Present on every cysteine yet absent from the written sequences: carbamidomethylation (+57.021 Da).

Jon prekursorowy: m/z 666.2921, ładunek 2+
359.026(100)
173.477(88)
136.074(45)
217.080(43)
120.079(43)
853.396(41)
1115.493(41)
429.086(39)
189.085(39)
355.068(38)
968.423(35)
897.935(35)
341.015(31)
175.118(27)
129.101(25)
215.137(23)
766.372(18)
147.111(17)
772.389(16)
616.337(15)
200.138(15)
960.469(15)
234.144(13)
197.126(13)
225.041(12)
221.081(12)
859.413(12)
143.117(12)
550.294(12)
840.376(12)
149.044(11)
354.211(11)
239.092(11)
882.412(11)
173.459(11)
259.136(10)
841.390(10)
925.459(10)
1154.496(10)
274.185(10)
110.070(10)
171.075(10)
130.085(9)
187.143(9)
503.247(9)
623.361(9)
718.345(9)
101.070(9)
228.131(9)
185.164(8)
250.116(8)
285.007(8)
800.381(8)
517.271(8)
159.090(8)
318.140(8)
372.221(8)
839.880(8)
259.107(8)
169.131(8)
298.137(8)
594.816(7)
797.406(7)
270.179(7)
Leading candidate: SEFDSSEFEVR
ID confidence: 99%
Monoisotopic mass: 1330.5677 Da
Bond coverage: 7 of 10
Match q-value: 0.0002
Measured neutral mass: 1330.570 Da
Order not fixed by the main ion series: S1-E2, S6-E7, F8-E9
Identified fragments:
120.079 F immonium
175.118 y(1)
189.085 a(2)
217.080 b(2)
274.185 y(2)
550.294 y(4)
766.372 y(6)
853.396 y(7)
968.423 y(8)
1115.493 y(9)

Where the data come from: Sample origin: Labeo rohita. The sample: material: intestine tissue; treatment: vehicle (PBS injection); time: 48 hours post infection. Digestion protease: trypsin. Acquired on Orbitrap Fusion with HCD.